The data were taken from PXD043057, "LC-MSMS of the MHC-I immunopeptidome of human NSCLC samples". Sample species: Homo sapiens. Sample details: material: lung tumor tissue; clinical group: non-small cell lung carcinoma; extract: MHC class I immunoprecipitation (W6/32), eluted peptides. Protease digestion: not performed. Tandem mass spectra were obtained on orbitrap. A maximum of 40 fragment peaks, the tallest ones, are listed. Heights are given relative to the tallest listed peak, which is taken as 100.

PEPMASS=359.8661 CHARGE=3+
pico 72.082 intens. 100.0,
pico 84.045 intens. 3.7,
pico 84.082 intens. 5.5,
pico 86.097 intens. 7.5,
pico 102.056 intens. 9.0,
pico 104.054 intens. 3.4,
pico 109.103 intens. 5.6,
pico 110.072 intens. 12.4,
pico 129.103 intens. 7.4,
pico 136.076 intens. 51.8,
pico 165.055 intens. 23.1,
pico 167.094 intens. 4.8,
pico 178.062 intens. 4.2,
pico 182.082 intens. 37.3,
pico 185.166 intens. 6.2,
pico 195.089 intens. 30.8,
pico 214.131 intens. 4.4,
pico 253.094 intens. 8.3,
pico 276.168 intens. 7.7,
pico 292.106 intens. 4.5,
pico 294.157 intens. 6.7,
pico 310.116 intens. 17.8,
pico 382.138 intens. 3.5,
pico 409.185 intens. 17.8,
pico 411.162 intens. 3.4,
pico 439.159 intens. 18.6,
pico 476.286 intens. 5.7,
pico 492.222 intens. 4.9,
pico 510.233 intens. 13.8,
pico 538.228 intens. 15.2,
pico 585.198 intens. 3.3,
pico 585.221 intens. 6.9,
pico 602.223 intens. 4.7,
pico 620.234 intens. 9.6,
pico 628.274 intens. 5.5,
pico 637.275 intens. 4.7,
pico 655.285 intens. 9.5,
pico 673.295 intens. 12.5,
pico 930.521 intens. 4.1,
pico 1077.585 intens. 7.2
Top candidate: GRMKESITR
Estimated confidence: 0.90
Mods: none
Molecular formula: C43H80N16O14S
Precursor error: +0.4 ppm
Intensity explained: 12%
Backbone bonds with an ion: 3 of 8
Protein: Filamin-C (FLNC, Q14315)
Neutral mass: 1076.576 Da
Stretches of unproven order: G1-R2, M3-E5, S6-I7, T8-R9
Matched peaks:
pico 72.082 intens. 100.0 <?>,
pico 84.045 intens. 3.7 <immonium E-H2O>,
pico 84.082 intens. 5.5 <immonium K-NH3>,
pico 86.097 intens. 7.5 <immonium L/I>,
pico 102.056 intens. 9.0 <immonium E>,
pico 104.054 intens. 3.4 <immonium M>,
pico 109.103 intens. 5.6 <?>,
pico 110.072 intens. 12.4 <?>,
pico 129.103 intens. 7.4 <?>,
pico 136.076 intens. 51.8 <?>,
pico 165.055 intens. 23.1 <?>,
pico 167.094 intens. 4.8 <?>,
pico 178.062 intens. 4.2 <?>,
pico 182.082 intens. 37.3 <?>,
pico 185.166 intens. 6.2 <?>,
pico 195.089 intens. 30.8 <?>,
pico 214.131 intens. 4.4 <b2>,
pico 253.094 intens. 8.3 <?>,
pico 276.168 intens. 7.7 <y2>,
pico 292.106 intens. 4.5 <?>,
pico 294.157 intens. 6.7 <y5-H2O^2>,
pico 310.116 intens. 17.8 <?>,
pico 382.138 intens. 3.5 <?>,
pico 409.185 intens. 17.8 <?>,
pico 411.162 intens. 3.4 <?>,
pico 439.159 intens. 18.6 <?>,
pico 476.286 intens. 5.7 <y4>,
pico 492.222 intens. 4.9 <?>,
pico 510.233 intens. 13.8 <?>,
pico 538.228 intens. 15.2 <?>,
pico 585.198 intens. 3.3 <?>,
pico 585.221 intens. 6.9 <?>,
pico 602.223 intens. 4.7 <?>,
pico 620.234 intens. 9.6 <?>,
pico 628.274 intens. 5.5 <?>,
pico 637.275 intens. 4.7 <?>,
pico 655.285 intens. 9.5 <?>,
pico 673.295 intens. 12.5 <?>,
pico 930.521 intens. 4.1 <?>,
pico 1077.585 intens. 7.2 <precursor>